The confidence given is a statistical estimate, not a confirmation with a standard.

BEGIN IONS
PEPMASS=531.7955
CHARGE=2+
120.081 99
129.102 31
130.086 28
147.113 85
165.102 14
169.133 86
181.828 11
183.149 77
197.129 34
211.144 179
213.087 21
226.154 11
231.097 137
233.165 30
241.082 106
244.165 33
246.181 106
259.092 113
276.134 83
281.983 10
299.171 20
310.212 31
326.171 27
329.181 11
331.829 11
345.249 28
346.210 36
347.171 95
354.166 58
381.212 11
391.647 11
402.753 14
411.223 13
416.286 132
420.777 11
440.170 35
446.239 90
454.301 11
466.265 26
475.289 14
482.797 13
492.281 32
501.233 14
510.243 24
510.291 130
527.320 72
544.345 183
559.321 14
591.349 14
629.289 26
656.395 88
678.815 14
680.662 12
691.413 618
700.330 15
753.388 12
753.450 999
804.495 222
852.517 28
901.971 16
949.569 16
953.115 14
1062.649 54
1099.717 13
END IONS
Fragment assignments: y1 +K = 147.11, y2 +V = 246.18, y3 +V = 345.25, y4 +A = 416.29, y5 +Q = 544.35, y6 +F = 691.41, y6^2 = 346.21, y7 +I = 804.50, y7^2 = 402.75, b2 +EE = 259.09, y1-18 = 129.10, y1-17 = 130.09, y5-17 = 527.32, b2-18 = 241.08, b3-18 = 354.17, b4-18 = 501.23, b5-18 = 629.29, b6-18 = 700.33, a2 = 231.10, int FQ = 276.13, int QAV = 299.17, int FQA = 347.17, int FQAV = 446.24, immonium F = 120.08
Suggested sequence: EEIFQAVVK (0.99)
PTMs: none
Elemental formula: C49H79N11O15
Monoisotopic mass: 1061.5757 Da
Explained intensity: 52%

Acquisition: The sample was sourced from Arabidopsis thaliana. Recorded for this sample: strain: Col-0; extract: anti-YFP co-immunoprecipitate. Protease for the digest: trypsin. The data come from Q Exactive. The software merged each recognised isotope cluster into one peak at charge 1.